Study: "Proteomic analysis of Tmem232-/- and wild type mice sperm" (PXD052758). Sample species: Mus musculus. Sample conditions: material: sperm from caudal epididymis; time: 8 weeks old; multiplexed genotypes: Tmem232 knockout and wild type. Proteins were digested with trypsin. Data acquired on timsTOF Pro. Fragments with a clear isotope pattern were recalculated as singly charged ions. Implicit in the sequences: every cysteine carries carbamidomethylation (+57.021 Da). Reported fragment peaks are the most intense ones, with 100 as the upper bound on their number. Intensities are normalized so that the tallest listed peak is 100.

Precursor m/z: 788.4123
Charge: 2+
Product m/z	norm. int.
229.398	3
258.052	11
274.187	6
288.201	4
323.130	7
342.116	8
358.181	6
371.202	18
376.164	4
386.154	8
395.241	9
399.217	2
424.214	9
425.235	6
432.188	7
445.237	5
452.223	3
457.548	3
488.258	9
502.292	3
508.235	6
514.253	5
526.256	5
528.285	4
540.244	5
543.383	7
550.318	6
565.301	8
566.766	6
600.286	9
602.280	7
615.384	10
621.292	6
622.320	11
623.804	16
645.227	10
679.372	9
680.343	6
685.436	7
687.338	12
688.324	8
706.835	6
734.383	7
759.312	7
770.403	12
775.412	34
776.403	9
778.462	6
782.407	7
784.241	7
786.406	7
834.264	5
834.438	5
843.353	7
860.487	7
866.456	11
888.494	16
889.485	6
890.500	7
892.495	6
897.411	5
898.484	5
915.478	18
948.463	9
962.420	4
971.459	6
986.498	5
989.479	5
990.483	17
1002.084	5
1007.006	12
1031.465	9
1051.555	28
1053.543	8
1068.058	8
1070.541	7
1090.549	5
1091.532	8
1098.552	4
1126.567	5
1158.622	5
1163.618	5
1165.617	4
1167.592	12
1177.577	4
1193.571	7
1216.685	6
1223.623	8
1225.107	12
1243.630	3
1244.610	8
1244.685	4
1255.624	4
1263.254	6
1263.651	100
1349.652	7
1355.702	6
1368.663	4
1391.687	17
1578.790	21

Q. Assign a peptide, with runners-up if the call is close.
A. LAEPNYLCLLDVR
Confidence: 0.99

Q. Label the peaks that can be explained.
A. y_2 = 274.187; y_3-H2O = 371.202; y_4 = 502.292; b_5-NH3 = 508.235; y_5 = 615.384; y_11-H2O++ = 687.338; b_6 = 688.324; y_6 = 775.412; y_7 = 888.494; y_8 = 1051.555; y_9 = 1165.617; y_11 = 1391.687

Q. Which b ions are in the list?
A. b6.

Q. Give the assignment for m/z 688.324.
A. The peak at m/z 688.324 belongs to b_6, i.e. the first 6 residues (LAEPNY), charge 1+.